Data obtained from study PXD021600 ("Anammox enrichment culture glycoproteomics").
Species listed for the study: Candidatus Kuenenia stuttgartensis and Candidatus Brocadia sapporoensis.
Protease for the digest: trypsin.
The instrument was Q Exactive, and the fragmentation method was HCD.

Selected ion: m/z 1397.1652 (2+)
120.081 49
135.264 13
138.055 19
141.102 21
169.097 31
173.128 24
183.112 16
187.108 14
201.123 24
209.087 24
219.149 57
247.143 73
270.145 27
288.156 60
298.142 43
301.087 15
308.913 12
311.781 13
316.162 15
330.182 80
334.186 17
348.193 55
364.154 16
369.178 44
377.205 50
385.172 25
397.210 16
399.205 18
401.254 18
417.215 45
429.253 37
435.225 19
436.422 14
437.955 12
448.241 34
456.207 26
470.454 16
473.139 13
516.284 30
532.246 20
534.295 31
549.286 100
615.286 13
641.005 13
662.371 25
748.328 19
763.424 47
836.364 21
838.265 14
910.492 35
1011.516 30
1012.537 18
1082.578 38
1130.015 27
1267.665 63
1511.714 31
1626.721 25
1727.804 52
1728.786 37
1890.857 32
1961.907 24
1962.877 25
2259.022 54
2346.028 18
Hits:
- FVTVSPAEAYTDEDGQATFTITATEK via the M+1 peak (firm, 99%)
Modified residues: none
Molecular formula: C123H186N28O46
Taxon: Candidatus Brocadia
Neutral mass: 2792.316 Da (M+1 peak)
Order taken from the database: F1-V2, P6-E8, E13-D14, G15-Q16, T24-K26
Peaks accounted for: 120.081 -> imm. F, 141.102 -> internal PA-CO, 169.097 -> internal PA, 173.128 -> internal VT-CO, 183.112 -> internal VT-H2O, 187.108 -> internal VS, 201.123 -> internal VT, 219.149 -> a2, 247.143 -> b2, 270.145 -> internal TVS-H2O, 288.156 -> internal TVS, 298.142 -> internal PAE, 330.182 -> b3-H2O, 348.193 -> b3, 369.178 -> internal PAEA, 377.205 -> y3, 385.172 -> internal SPAE, 429.253 -> b4-H2O, 448.241 -> y4, 516.284 -> b5-H2O, 534.295 -> b5, 549.286 -> y5, 662.371 -> y6, 763.424 -> y7, 910.492 -> y8, 1011.516 -> y9, 1082.578 -> y10, 1130.015 -> y21²⁺, 1267.665 -> y12, 1511.714 -> y14, 1626.721 -> y15, 1727.804 -> y16, 1890.857 -> y17, 1961.907 -> y18, 2259.022 -> y21, 2346.028 -> y22